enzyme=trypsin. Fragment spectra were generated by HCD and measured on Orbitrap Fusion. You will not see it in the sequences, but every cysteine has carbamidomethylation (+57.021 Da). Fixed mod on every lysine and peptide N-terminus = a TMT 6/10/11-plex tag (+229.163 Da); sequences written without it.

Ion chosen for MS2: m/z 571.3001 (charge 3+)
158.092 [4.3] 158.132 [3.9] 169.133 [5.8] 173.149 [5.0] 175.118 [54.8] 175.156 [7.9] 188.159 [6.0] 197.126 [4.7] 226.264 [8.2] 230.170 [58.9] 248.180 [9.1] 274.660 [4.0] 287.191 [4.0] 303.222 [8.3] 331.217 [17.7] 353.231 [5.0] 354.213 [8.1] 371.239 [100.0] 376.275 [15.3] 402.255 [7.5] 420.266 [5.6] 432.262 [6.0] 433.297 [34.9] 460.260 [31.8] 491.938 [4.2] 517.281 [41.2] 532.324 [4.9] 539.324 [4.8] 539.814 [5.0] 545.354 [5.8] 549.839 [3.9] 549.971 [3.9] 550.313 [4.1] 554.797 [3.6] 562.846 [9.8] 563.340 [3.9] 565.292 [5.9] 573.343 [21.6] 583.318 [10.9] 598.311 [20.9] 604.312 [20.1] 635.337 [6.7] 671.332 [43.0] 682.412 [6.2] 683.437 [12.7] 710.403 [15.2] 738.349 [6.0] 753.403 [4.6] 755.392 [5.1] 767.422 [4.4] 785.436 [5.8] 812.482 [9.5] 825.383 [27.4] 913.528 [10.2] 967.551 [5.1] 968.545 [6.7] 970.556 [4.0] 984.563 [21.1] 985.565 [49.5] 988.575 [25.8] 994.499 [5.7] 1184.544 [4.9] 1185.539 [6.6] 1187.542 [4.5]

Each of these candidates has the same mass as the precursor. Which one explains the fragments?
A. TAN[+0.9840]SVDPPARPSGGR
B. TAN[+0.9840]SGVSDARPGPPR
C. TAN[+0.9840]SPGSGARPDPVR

Option C. For the b and y ions, the match counts are 7 for A, 7 for B and 11 for C.

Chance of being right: 99%
Identified fragments: y1-NH3 (158.092); y1 (175.118); tag ion (230.170); a1 (303.222); b1 (331.217); y3-H2O (353.231); y3-NH3 (354.213); y3 (371.239); b2 (402.255); b3 (517.281); y11²⁺ (554.797); b10²⁺ (565.292); y5 (583.318); y12²⁺ (598.311); b4 (604.312); b12²⁺ (671.332); y10-NH3 (994.499)